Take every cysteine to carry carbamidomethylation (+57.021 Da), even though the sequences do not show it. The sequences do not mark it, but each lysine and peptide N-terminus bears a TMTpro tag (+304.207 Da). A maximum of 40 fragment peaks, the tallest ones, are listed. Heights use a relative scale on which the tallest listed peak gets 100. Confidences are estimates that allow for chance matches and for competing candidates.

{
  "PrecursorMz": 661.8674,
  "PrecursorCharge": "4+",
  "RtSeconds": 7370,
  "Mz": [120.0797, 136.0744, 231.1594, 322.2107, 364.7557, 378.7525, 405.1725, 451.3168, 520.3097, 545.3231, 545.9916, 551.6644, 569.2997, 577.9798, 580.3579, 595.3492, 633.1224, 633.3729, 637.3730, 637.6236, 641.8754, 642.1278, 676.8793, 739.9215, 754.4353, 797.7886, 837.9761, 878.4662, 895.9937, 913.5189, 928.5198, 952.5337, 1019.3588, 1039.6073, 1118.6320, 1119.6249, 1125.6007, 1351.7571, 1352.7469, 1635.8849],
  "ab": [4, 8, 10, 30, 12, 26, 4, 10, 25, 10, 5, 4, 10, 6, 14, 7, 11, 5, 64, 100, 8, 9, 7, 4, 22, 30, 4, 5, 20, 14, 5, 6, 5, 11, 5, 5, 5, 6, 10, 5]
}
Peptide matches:
1. RLS[Phospho]LPADIRIPDGYLEK (firm)
Mass error: -9.1 ppm
Intensity explained: 69%
Stretches of unproven order: L2-S3, P5-D7, I8-I10, P11-D12, G13-L15
Peaks accounted for:
136.07: immonium Y
231.16: b1++
322.21: b3-H3PO4++
378.75: b4-H3PO4++
451.32: y1
520.31: b7-H3PO4++
569.30: b7++
577.98: b12+++
580.36: y2
637.37: prec-H3PO4++++
637.62: prec-H3PO4++++ M+1
754.44: y10++
895.99: y13++
913.52: y5
952.53: y14++
1039.61: b7-H3PO4
1125.60: y7

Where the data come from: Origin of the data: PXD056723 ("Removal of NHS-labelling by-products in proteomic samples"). Species in the dataset: Homo sapiens and Bos taurus. Experimental condition: strain: Expi293; material: cell line tryptic peptides; treatment: pooled quench conditions; extract: phosphopeptide enriched (Zr IMAC); pooled channels: Tris, hydroxylamine, methylamine quench. Protease for the digest: trypsin. These are HCD spectra acquired on Orbitrap Ascend.